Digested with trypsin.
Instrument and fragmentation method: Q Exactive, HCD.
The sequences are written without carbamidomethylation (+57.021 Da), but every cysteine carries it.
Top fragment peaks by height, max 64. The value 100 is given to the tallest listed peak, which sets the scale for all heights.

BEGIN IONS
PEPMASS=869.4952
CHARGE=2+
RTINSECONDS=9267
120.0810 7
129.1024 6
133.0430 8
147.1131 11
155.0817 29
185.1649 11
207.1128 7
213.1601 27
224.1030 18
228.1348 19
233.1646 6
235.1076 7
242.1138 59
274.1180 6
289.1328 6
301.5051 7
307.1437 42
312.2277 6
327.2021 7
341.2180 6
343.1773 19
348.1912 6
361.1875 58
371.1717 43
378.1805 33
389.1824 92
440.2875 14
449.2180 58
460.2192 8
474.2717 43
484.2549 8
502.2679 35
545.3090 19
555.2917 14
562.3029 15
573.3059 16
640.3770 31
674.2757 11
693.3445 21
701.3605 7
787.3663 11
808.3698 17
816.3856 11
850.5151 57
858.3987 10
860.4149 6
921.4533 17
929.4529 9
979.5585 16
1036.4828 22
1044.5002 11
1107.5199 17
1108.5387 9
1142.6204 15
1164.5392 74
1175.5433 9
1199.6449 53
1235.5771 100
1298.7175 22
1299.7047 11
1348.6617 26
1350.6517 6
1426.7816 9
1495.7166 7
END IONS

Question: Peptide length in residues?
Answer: 16 residues in total.

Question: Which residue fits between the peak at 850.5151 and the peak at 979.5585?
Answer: Spacing 129.0434 -> glutamate (E), residue mass 129.0426.

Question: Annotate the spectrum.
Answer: 640.3770 (y6), 850.5151 (y8 +PL), 979.5585 (y9 +E), 1142.6204 (y10 +Y), 1199.6449 (y11 +G), 1298.7175 (y12 +V), 1426.7816 (y13 +Q), 213.1601 (b2 +VL), 312.2277 (b3 +V), 440.2875 (b4 +Q), 185.1649 (a2)

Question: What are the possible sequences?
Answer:
- VLVQVGYEPLPPTLGR | 99%